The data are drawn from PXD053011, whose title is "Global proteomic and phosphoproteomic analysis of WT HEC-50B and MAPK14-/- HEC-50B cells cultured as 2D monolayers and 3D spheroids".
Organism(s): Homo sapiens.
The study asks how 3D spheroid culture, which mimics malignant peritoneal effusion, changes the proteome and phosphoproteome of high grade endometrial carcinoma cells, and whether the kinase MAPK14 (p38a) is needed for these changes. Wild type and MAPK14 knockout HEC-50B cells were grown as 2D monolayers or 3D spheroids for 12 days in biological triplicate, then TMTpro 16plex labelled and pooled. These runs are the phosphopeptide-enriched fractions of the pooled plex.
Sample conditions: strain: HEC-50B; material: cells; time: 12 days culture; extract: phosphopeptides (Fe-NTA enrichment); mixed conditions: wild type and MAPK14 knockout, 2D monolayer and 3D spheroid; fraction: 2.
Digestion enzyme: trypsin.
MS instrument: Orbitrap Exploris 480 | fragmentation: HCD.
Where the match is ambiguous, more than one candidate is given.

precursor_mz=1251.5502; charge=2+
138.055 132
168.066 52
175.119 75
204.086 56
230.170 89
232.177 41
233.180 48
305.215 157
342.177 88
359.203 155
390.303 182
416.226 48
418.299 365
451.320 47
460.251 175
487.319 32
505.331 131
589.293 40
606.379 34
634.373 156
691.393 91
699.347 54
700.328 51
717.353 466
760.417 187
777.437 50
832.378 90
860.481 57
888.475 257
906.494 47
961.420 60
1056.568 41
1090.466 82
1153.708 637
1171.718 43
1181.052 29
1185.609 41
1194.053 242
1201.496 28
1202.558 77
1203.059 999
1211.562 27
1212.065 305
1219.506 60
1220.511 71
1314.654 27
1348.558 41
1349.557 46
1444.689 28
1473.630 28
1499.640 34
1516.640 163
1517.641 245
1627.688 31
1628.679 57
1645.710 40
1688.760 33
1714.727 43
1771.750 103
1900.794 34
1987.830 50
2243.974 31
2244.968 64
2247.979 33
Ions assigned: 175.119 = y1 +R | 359.203 = y3 +PS | 460.251 = y4 +T | 589.293 = y5 +E | 717.353 = y6 +Q | 832.378 = y7 +D | 961.420 = y8 +E | 1090.466 = y9 +E | 1219.506 = y10 +E | 1348.558 = y11 +E | 1516.640 = y13 +PA | 418.299 = b1 +[+304.2071]-L | 505.331 = b2 +S | 634.373 = b3 +E | 691.393 = b4 +G | 342.177 = y3-NH3 | 699.347 = y6-H2O | 700.328 = y6-NH3 | 1201.496 = y10-H2O | 487.319 = b2-H2O | 760.417 = b5-H3PO4 | 888.475 = b6-H3PO4 | 1056.568 = b8-H3PO4 | 1185.609 = b9-H3PO4 | 1314.654 = b10-H3PO4 | 390.303 = a1 | 606.379 = a3 | 1202.558 = precursor-H3PO4++ | 305.215 = whole tag | 1220.511 = y10 isotope | 1349.557 = y11 isotope | 1517.641 = y13 isotope
Proposed peptide: [+304.2071]-LSEGS[+79.9663]QPAEEEEDQETPSR
Confidence: 0.99
Mods: a TMTpro tag on the N-terminus and phosphorylation on S5 | Monoisotopic mass: 2501.0767 Da | Share of listed intensity explained: 51% | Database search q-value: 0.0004 | Organism: Homo sapiens | Measured neutral mass: 2501.086 Da | Residues the ladder does not order: S5-Q6, P7-A8, P17-S18